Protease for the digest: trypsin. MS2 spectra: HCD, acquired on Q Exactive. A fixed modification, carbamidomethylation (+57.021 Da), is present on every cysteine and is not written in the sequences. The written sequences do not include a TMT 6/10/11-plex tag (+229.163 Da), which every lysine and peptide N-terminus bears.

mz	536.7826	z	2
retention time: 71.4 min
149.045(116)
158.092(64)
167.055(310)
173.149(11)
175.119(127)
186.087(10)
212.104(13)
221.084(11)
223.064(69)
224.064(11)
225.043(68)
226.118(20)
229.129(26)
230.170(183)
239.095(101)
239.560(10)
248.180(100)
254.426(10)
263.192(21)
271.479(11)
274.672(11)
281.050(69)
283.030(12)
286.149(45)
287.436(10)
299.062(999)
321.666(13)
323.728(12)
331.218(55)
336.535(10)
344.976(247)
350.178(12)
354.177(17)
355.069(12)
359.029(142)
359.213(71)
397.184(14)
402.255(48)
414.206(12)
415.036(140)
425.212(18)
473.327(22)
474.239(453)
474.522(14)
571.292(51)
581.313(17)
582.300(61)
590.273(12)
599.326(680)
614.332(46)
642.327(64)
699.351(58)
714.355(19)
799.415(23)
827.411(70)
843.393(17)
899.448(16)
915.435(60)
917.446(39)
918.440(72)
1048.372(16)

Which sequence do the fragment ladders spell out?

Precursor neutral mass is 1071.551 Da (m/z 536.7826, charge state 2+).

y-ion ladder, read starting at the C-terminus, from H2O plus a proton (19.018):
y1 175.119: +156.101 = R
y? 599.326: +424.207 = an unread stretch
y? 714.355: +115.029 = D
Last y ion to MH+: 358.20 = E with the terminal +229.16

From a start of one proton (1.007), the b ions read from the N-terminal end:
b1 359.213: +358.206 = E with the terminal +229.16
b2 474.239: +115.026 = D
b3 571.292: +97.053 = P
b4 642.327: +71.035 = A
b5 699.351: +57.024 = G
b6 827.411: +128.060 = Q
Delta mass, final b ion to full peptide (MH+ minus water): 227.14 = a gap that could be A + R, or L/I + N, or Q + V

Given the precursor mass, the b ion at 827.411 and the y ion at 175.119 break bonds that are 71.04 apart: A

Matched peptide: EDPAGQAR. Calculated mass: 1071.551 Da.

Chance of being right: 99%
Identified fragments: y1-NH3 = 158.092, y1 = 175.119, internal PAG = 226.118, y2-NH3 = 229.129, intact tag = 230.170, a1 = 331.218, internal PAGQ = 354.177, b1 = 359.213, y4-NH3 = 414.206, internal PAGQA = 425.212, b2 = 474.239, b3 = 571.292, y6-NH3 = 582.300, y6 = 599.326, a4 = 614.332, b4 = 642.327, b5 = 699.351, y7 = 714.355, a6 = 799.415, b6 = 827.411